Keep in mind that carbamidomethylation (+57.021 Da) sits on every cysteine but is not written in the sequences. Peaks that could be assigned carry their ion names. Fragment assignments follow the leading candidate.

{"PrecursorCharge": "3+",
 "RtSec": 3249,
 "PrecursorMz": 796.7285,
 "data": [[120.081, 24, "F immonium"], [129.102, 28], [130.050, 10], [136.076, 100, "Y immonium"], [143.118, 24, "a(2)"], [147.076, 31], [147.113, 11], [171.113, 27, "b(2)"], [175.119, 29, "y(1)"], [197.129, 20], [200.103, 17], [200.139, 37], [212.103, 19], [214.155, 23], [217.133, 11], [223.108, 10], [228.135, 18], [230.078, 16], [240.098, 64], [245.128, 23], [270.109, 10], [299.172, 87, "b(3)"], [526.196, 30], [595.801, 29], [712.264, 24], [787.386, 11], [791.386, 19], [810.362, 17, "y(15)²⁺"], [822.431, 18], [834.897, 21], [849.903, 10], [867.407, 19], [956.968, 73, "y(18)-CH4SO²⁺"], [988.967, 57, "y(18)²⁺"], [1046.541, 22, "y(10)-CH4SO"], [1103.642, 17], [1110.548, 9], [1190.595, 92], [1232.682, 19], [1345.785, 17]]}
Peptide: VAQLPFIADADHGYGNALNVM(ox)R, possible, 45% / VAQLPFLADADHGYGNALNVM(ox)R, possible, 45%
The I/L forms fit the peaks equally well.

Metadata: The proteins underwent trypsin digestion. Recorded with HCD fragmentation (instrument: Q Exactive Plus).